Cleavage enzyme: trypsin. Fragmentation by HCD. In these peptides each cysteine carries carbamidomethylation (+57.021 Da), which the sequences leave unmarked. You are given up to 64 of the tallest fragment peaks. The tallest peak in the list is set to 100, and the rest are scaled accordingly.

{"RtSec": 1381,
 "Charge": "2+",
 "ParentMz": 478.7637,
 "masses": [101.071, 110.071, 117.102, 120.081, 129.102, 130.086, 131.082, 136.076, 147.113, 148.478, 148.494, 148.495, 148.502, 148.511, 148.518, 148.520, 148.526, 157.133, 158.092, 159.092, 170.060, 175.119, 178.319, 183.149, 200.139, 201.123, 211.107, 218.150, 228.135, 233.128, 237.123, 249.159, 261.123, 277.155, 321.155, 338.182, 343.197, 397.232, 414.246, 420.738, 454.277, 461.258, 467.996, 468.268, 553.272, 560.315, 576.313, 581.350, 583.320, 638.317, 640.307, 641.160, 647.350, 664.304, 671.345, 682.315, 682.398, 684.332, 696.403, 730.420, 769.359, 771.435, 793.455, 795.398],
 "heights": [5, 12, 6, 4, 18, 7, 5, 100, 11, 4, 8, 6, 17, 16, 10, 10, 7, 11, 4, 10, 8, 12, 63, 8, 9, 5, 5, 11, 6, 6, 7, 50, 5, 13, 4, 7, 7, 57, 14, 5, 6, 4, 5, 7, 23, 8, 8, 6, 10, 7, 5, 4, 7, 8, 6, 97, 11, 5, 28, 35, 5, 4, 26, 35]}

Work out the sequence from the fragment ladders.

The precursor sits at m/z 478.7637 with charge 2+, so the neutral mass is 955.513 Da.

y series, reading in from the C-terminus, initial value water plus a proton (19.018):
y1 147.113: +128.095 = K
y2 218.150: +71.037 = A
y4 454.277: +236.127 = a gap that may be H + V (this step gives no order)
y5 583.320: +129.043 = E
y6 696.403: +113.083 = L/I
y7 793.455: +97.052 = P
From the last y ion up to MH+: 163.07 = Y

b series, N-terminal residue first, counted from a proton (1.007):
b2 261.123: +260.116 = a gap that may be L/I + M(+15.99), or P + Y (this step gives no order)
b? 640.307: +379.184 = an open gap
Delta mass, final b ion to full peptide (MH+ minus water): 298.20 = an open gap

Given the precursor mass, the b ion at 640.307 and the y ion at 454.277 break bonds that are 137.06 apart: H
Given the precursor mass, the b ion at 640.307 and the y ion at 218.150 break bonds that are 99.07 apart: V

The peptide assignment is YPLEHVAK, for which the calculated mass is 955.513 Da. The steps do not tell L from I, so the letters chosen there are not shown by the ladders.

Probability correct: 0.99
Assigned peaks: [(147.11, "y(1)"), (218.15, "y(2)"), (454.28, "y(4)"), (583.32, "y(5)"), (696.40, "y(6)"), (793.46, "y(7)"), (397.23, "y(7)(2+)"), (261.12, "b(2)"), (640.31, "b(5)"), (129.10, "y(1)-18"), (130.09, "y(1)-17"), (200.14, "y(2)-18"), (201.12, "y(2)-17"), (233.13, "a(2)"), (576.31, "int PLEHV"), (647.35, "int PLEHVA"), (110.07, "H immonium"), (136.08, "Y immonium")]